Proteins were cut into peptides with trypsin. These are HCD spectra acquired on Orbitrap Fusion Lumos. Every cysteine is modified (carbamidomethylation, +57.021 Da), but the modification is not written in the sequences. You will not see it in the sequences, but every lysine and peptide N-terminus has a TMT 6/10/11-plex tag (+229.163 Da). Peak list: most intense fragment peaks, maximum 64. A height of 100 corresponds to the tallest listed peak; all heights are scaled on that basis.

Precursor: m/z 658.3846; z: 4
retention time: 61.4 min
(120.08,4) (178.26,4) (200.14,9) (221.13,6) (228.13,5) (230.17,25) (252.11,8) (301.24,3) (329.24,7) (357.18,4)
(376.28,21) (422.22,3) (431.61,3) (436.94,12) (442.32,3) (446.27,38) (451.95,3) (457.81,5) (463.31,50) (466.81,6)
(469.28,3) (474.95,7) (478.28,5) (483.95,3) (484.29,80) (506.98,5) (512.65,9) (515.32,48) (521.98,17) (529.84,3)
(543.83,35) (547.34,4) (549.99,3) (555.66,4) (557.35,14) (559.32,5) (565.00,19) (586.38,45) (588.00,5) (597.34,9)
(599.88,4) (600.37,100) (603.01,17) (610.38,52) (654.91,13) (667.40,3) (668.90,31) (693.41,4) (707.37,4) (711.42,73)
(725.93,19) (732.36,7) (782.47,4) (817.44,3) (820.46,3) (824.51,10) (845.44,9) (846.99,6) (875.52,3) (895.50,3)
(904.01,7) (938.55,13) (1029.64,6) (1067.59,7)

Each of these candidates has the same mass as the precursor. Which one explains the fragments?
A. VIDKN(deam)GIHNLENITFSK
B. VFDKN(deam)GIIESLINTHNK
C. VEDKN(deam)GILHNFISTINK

Option A: VIDKN(deam)GIHNLENITFSK. The b and y ion matches total 25 for A, 3 for B and 2 for C.

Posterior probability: 99%
Annotation:
Imm-F	120.08
internal NL-CO	200.14
internal NL	228.13
whole tag	230.17
internal HN	252.11
a1	301.24
b1	329.24
internal NLE	357.18
y1	376.28
internal GIHN	422.22
b2	442.32
b8 3+	446.27
b4 2+	457.81
y2	463.31
b9 3+	484.29
b5 2+	515.32
b10 3+	521.98
b6 2+	543.83
b3	557.35
b11 3+	565.00
internal IDK	586.38
b7 2+	600.37
b12 3+	603.01
y3	610.38
b8 2+	668.90
y4-H2O	693.41
y4	711.42
b9 2+	725.93
b10 2+	782.47
y5	824.51
b11 2+	846.99
b12-NH3 2+	895.50
b12 2+	904.01
y6	938.55
b5	1029.64
y7	1067.59